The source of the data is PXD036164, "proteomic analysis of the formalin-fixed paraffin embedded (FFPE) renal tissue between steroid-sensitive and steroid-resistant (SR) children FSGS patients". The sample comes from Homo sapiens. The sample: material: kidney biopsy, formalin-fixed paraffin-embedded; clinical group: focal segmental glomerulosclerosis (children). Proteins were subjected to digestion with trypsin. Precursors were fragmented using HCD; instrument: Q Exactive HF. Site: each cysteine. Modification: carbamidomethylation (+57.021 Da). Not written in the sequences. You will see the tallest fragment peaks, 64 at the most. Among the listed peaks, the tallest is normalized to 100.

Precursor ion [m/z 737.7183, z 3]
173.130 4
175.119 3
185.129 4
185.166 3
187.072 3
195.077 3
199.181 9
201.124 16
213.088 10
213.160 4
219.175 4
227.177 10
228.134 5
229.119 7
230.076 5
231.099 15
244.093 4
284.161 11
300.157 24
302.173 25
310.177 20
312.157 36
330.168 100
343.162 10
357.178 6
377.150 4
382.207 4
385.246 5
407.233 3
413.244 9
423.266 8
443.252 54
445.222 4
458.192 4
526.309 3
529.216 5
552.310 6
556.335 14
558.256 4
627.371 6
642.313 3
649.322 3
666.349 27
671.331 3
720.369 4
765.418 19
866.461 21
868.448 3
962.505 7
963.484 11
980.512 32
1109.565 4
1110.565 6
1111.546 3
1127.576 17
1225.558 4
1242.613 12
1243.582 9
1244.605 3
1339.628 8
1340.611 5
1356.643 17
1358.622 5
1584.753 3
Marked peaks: 173.130 = internal TV-CO, 185.129 = internal LA, 185.166 = internal VL-CO, 187.072 = internal AD, 199.181 = internal LL-CO, 201.124 = internal TV, 213.088 = b2-H2O, 213.160 = internal VL, 227.177 = internal LL, 228.134 = internal IN, 229.119 = internal DI, 231.099 = b2, 244.093 = internal NE, 300.157 = internal LAD, 302.173 = a3, 310.177 = y2, 312.157 = b3-H2O, 330.168 = b3, 343.162 = internal DIN, 357.178 = internal NEI, 377.150 = internal NDF, 413.244 = internal LLAD, 423.266 = y3, 443.252 = b4, 458.192 = internal DIND, 552.310 = y4, 556.335 = b5, 627.371 = b6, 649.322 = y5-NH3, 666.349 = y5, 765.418 = y6, 866.461 = y7, 962.505 = y8-H2O, 963.484 = y8-NH3, 980.512 = y8, 1109.565 = y9-H2O, 1110.565 = y9-NH3, 1127.576 = y9, 1242.613 = y10, 1339.628 = y11-NH3, 1356.643 = y11, 1584.753 = y13
First choice: (+27.99)-TTVLLADINDFNTVNEIYK - 90%
Modifications: formylation on the N-terminus | Formula: C99H155N23O34 | Calculated monoisotopic mass: 2210.1107 Da | Error: +10.1 ppm | Bond coverage: 15 of 18 | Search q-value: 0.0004 | Source protein: 2-iminobutanoate/2-iminopropanoate deaminase (RIDA, P52758) | Location: 79-97 | Species: Homo sapiens | Residues the ladder does not order: T1-T2, D7-I8, Y18-K19